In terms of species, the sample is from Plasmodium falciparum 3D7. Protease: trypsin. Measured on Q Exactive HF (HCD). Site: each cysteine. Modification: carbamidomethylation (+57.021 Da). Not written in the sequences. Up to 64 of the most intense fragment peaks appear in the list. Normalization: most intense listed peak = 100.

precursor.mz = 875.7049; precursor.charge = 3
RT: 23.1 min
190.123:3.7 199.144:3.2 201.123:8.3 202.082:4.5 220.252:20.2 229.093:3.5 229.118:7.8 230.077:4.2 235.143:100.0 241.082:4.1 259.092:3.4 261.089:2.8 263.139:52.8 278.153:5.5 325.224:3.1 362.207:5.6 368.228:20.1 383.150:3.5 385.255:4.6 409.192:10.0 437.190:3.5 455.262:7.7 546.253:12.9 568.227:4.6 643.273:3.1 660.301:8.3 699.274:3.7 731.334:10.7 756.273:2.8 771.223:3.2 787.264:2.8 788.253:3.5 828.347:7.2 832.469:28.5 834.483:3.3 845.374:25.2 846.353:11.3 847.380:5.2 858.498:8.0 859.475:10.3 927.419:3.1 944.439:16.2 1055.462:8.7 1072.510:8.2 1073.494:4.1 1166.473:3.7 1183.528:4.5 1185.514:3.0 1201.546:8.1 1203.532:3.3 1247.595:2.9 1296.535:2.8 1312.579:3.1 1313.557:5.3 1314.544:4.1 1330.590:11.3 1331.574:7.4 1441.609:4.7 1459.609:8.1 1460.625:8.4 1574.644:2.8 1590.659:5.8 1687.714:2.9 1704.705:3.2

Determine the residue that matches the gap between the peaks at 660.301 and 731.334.
They sit 71.033 apart, and that matches alanine (A) (residue mass 71.037).

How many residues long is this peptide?
It has 22 residues.

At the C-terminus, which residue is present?
Lysine, symbol K.

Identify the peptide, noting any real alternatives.
YVVEDNNSNMEEEQVNANHMMK
Certainty: almost certain
Competing matches: -

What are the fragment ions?
235.143 = a2, 263.139 = b2, 845.374 = y7, 944.439 = y8, 546.253 = y4, 1330.590 = y11, 731.334 = y6, 409.192 = y3, 1055.462 = y9-NH3, 201.123 = int(VE-CO), 660.301 = y5, 1072.510 = y9, 1201.546 = y10, 1459.609 = y12, 229.118 = int(VE), 828.347 = y7-NH3, 1590.659 = y13, 362.207 = b3, 278.153 = y2, 1313.557 = y11-NH3, 1441.609 = y12-H2O, 202.082 = int(NS), 1183.528 = y10-H2O, 230.077 = int(DN), 241.082 = int(EE-H2O), 1166.473 = b10, 229.093 = int(NN), 437.190 = int(NANH), 383.150 = int(NHM), 259.092 = int(EE), 199.144 = int(VV), 1704.705 = y14, 927.419 = y8-NH3, 1312.579 = y11-H2O, 643.273 = y5-NH3, 1687.714 = y14-NH3, 261.089 = int(ME)

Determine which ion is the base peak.
m/z 235.143, ion a2, the first 2 residues (YV), charge 1+, minus CO.

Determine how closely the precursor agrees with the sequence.
The m/z calculates to 875.7053, so the error is -0.5 ppm.